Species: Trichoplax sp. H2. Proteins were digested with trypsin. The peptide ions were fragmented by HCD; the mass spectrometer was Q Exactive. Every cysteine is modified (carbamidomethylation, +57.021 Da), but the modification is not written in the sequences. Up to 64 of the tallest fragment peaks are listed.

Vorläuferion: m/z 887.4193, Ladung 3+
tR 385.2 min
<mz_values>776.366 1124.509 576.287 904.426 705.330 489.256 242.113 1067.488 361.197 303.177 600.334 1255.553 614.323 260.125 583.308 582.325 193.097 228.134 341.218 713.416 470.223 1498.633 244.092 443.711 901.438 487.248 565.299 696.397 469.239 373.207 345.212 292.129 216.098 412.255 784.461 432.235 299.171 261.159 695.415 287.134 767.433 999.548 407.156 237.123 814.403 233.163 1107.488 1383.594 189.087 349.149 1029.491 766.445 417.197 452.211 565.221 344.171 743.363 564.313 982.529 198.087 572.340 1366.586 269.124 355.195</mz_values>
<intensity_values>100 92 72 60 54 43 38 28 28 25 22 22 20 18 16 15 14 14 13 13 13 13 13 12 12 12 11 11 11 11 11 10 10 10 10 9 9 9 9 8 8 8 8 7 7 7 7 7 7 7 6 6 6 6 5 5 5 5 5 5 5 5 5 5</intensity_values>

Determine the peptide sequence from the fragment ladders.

In neutral form, the 3+ precursor at m/z 887.4193 has a mass of 2659.236 Da.

y series | from C-terminus | start H2O + H+ (19.018):
y2 361.197: +342.179 = perhaps R + W (order unknown)
y3 432.235: +71.038 = A
y4 489.256: +57.021 = G
y5 576.287: +87.031 = S
y6 705.330: +129.043 = E
y7 776.366: +71.036 = A
y8 904.426: +128.060 = Q
y9 1067.488: +163.062 = Y
y10 1124.509: +57.021 = G
y11 1255.553: +131.044 = M
y13 1498.633: +243.080 = perhaps D + Q, or E + N (order unknown)
The last y ion falls 1161.61 short of MH+, which corresponds to a gap, not read here

b series read N-terminus first; origin at a proton (1.007):
b2 189.087: +188.080 = perhaps G + M, or S + T (order unknown)
b3 260.125: +71.038 = A
b4 373.207: +113.082 = L/I
b5 487.248: +114.041 = N
b6 600.334: +113.086 = L/I
b7 713.416: +113.082 = L/I
b8 784.461: +71.045 = A
b10 999.548: +215.087 = perhaps N + T, or Q + S (order unknown)

Given the precursor mass, the b ion at 999.548 and the y ion at 1498.633 break bonds that are 163.07 apart: Y

From these steps alone: <188.080>ALNLLA<215.087>Y<243.080>MGYQAESGA<342.179>. Mass does not tell L from I, so L stands for either.

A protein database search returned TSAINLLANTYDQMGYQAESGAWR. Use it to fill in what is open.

The gap of 188.080 is TS, calculated 188.080.
The gap of 215.087 is NT, calculated 215.091.
The gap of 243.080 is DQ, calculated 243.086.
The gap of 342.179 is WR, calculated 342.180.
The peptide's calculated mass is 2659.234 Da.

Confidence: very high
Fragment ions: 189.09 (b_2) | 198.09 (int NT-H2O) | 216.10 (int NT) | 228.13 (int IN) | 242.11 (b_3-H2O) | 244.09 (int DQ) | 260.13 (b_3) | 269.12 (int ANT-H2O) | 287.13 (int ANT) | 292.13 (int YQ) | 299.17 (int AIN) | 341.22 (int INL) | 344.17 (y_2-NH3) | 345.21 (a_4) | 349.15 (int GYQ) | 355.20 (b_4-H2O) | 361.20 (y_2) | 373.21 (b_4) | 407.16 (int YDQ) | 412.26 (int AINL) | 432.24 (y_3) | 443.71 (y_8-H2O++) | 469.24 (b_5-H2O) | 470.22 (b_5-NH3) | 487.25 (b_5) | 489.26 (y_4) | 572.34 (a_6) | 576.29 (y_5) | 582.33 (b_6-H2O) | 583.31 (b_6-NH3) | 600.33 (b_6) | 696.40 (b_7-NH3) | 705.33 (y_6) | 713.42 (b_7) | 766.45 (b_8-H2O) | 767.43 (b_8-NH3) | 776.37 (y_7) | 784.46 (b_8) | 904.43 (y_8) | 999.55 (b_10) | 1067.49 (y_9) | 1107.49 (y_10-NH3) | 1124.51 (y_10) | 1255.55 (y_11) | 1366.59 (y_12-NH3) | 1498.63 (y_13)